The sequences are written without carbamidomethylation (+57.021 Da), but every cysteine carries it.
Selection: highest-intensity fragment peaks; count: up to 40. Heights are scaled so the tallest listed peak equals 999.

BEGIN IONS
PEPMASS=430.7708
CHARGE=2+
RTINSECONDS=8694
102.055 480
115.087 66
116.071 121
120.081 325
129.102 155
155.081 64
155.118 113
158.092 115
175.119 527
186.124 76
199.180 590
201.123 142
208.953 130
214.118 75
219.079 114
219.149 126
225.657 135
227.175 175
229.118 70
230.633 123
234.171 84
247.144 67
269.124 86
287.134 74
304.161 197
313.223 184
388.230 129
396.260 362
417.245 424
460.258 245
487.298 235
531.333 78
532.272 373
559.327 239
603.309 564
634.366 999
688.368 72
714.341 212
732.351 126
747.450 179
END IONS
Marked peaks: 175.119 = y1 +R, 388.230 = y3 +NV, 487.298 = y4 +V, 634.366 = y5 +F, 747.450 = y6 +L, 227.175 = b2 +LL, 158.092 = y1-NH3, 199.180 = a2, 120.081 = imm. F
Proposed peptides:
- LLFVNVR, 0.99
Precursor error: -1.1 ppm | Bond coverage: 5 of 6 | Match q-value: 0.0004 | Residues the ladder does not order: N5-V6
Probable co-eluting peptide: KLAM(ox)VEADLER [z=3] - 304.161 = y2, 313.223 = b3, 417.245 = y3, 460.258 = b4, 532.272 = y4, 559.327 = b5, 603.309 = y5, 688.368 = b6, 732.351 = y6

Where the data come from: The sample derives from Brugia malayi. Worm lysis in SDS/DTT, FASP trypsin digestion, optional Fbs1-GYR N-glycopeptide enrichment, PNGase F deglycosylation in 18O water; nanoLC C18 (Aurora 25 cm) 180 min gradient, Q Exactive, top-10 stepped-energy HCD, technical triplicates. Sample details: material: whole worms; time: adult male; treatment: PNGase F deglycosylation in 18O water; extract: total tryptic peptides (no enrichment). For digestion, trypsin was used. Which instrument? Q Exactive.